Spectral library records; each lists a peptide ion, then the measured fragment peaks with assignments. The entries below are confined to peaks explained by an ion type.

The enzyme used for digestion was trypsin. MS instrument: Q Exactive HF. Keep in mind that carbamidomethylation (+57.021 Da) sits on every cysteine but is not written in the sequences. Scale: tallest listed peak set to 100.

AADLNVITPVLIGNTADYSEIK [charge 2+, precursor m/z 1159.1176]
> 1733.917 : 31 y16
> 1620.826 : 48 y15
> 1519.801 : 100 y14
> 1501.769 : 12 y14-H2O
> 1323.678 : 38 y12
> 1210.597 : 27 y11
> 1097.507 : 78 y10
> 1040.484 : 14 y9
> 926.441 : 20 y8
> 825.395 : 15 y7
> 781.415 : 7 b8-NH3
> 754.362 : 25 y6
> 697.382 : 12 b7
> 639.336 : 47 y5
> 584.303 : 89 b6
> 567.275 : 25 b6-NH3
> 556.310 : 14 a6
> 485.233 : 36 b5
> 476.268 : 18 y4
> 468.203 : 31 b5-NH3
> 457.241 : 6 a5
> 442.225 : 21 internal DLNV
> 414.198 : 13 internal ADLN
> 411.257 : 18 internal VITP
> 371.191 : 20 b4
> 343.199 : 17 a4
> 343.158 : 33 internal DLN
> 327.202 : 32 internal LNV
> 310.212 : 35 internal PVL
> 298.177 : 6 internal TPV
> 285.154 : 7 internal IGN
> 260.196 : 12 y2
> 258.108 : 69 b3
> 229.117 : 12 internal DL
> 228.134 : 31 internal LN
> 215.139 : 14 internal IT
> 214.118 : 32 internal NV
> 213.158 : 6 internal VI
> 201.123 : 18 internal DL-CO
> 197.128 : 23 internal PV
> 186.124 : 23 internal NV-CO
> 169.133 : 15 internal PV-CO
ID confidence: near certain